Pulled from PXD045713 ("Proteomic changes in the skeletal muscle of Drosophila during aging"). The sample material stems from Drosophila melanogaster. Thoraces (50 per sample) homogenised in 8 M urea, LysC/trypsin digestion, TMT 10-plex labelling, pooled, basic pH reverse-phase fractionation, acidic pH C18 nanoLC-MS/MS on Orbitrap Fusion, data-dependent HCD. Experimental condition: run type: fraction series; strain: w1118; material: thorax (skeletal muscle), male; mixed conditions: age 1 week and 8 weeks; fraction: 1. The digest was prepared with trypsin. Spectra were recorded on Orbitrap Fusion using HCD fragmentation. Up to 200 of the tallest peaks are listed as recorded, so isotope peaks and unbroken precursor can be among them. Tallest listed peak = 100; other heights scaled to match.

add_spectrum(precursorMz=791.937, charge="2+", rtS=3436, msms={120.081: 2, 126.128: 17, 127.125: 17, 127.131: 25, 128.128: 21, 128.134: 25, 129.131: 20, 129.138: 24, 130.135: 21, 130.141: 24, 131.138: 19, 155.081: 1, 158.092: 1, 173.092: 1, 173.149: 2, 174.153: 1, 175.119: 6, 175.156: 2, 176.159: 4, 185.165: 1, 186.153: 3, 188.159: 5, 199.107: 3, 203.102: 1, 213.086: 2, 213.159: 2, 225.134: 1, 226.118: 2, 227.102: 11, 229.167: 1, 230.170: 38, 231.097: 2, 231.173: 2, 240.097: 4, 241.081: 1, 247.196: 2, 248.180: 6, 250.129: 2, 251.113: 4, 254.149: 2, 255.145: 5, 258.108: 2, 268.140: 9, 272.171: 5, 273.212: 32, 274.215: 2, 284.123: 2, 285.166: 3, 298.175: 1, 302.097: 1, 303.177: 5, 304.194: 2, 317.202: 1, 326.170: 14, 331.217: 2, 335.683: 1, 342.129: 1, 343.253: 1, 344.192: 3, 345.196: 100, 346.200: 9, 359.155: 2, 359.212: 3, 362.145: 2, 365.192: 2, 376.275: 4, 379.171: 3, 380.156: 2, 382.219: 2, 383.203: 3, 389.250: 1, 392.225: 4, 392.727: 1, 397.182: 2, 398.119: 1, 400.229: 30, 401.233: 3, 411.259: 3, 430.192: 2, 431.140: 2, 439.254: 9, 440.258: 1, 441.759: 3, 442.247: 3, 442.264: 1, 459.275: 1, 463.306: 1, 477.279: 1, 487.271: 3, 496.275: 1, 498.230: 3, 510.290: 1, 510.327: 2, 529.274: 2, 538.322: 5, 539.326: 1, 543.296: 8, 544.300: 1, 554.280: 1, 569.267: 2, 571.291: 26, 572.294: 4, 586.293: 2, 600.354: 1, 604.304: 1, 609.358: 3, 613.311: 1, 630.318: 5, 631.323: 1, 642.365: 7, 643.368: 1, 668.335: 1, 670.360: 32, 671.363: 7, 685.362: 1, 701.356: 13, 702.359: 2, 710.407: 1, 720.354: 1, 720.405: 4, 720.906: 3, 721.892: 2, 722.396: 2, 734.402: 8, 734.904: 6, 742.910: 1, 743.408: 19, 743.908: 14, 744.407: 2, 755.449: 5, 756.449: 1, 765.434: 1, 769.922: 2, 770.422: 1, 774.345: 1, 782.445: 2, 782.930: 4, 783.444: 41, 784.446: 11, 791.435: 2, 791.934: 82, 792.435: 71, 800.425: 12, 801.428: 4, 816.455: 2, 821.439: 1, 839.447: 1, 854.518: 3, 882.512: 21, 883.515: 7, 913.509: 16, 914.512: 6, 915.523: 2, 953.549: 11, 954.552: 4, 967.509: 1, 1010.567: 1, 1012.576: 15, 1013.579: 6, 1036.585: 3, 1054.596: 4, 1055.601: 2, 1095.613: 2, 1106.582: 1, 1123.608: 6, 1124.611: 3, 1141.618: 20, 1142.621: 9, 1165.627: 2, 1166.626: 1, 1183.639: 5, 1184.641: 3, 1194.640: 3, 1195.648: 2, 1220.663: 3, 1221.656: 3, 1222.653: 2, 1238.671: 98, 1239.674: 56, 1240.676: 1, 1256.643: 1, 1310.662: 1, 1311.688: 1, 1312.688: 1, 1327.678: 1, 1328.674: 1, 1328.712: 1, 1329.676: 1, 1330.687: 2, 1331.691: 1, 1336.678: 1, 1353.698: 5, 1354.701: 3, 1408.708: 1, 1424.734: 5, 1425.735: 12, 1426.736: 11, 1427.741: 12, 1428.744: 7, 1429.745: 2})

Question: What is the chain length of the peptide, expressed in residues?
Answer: Peptide length = 12 residues.

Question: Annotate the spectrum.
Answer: 126.13 tag reporter, 127.13 tag reporter, 127.13 tag reporter, 128.13 tag reporter, 128.13 tag reporter, 129.13 tag reporter, 129.14 tag reporter, 130.14 tag reporter, 130.14 tag reporter, 131.14 tag reporter, 155.08 internal-AT-H2O, 173.09 internal-AT, 185.17 internal-VL-CO, 199.11 internal-PE-CO, 203.10 internal-TE-CO, 213.09 internal-TE-H2O, 213.16 internal-VL, 227.10 internal-PE, 230.17 intact tag, 231.10 internal-TE, 231.17 intact tag M+1, 240.10 internal-EQ-H2O, 255.15 y2-NH3, 258.11 internal-EQ, 272.17 y2, 285.17 internal-QR, 317.20 a1, 326.17 internal-PEV, 345.20 b1, 346.20 b1 M+1, 359.16 internal-TEQ, 382.22 y3-H2O, 383.20 y3-NH3, 400.23 y3, 401.23 y3 M+1, 430.19 internal-ATEQ, 439.25 internal-PEVL, 440.26 internal-PEVL M+1, 442.25 b2, 529.27 y4, 538.32 internal-PEVLV, 539.33 internal-PEVLV M+1, 543.30 a3, 544.30 a3 M+1, 571.29 b3, 572.29 b3 M+1, 609.36 internal-PEVLVA, 630.32 y5, 631.32 y5 M+1, 642.37 a4, 643.37 a4 M+1, 670.36 b4, 671.36 b4 M+1, 701.36 y6, 702.36 y6 M+1, 734.40 b11++, 734.90 b11++ M+1, 755.45 a5, 756.45 a5 M+1, 765.43 b5-H2O, 782.93 p-H2O++, 783.44 b5, 784.45 b5 M+1, 791.93 p++, 792.44 p++ M+1, 800.43 y7, 801.43 y7 M+1, 854.52 a6, 882.51 b6, 883.52 b6 M+1, 913.51 y8, 914.51 y8 M+1, 915.52 y8 M+2, 953.55 b7, 954.55 b7 M+1, 1012.58 y9, 1013.58 y9 M+1, 1036.59 b8-H2O, 1054.60 b8, 1055.60 b8 M+1, 1123.61 y10-H2O, 1124.61 y10-H2O M+1, 1141.62 y10, 1142.62 y10 M+1, 1165.63 b9-H2O, 1166.63 b9-H2O M+1, 1183.64 b9, 1184.64 b9 M+1, 1220.66 y11-H2O, 1221.66 y11-H2O M+1, 1222.65 y11-H2O M+2, 1238.67 y11, 1239.67 y11 M+1, 1240.68 y11 M+2, 1311.69 b10, 1312.69 b10 M+1

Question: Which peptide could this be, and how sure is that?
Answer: {"(tmt)-DPEVLVATEQRP": "very high"}

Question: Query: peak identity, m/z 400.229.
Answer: The signal at m/z 400.229 is annotated y3: the last 3 residues (QRP), charge 1+.

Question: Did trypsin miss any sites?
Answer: Count: 0.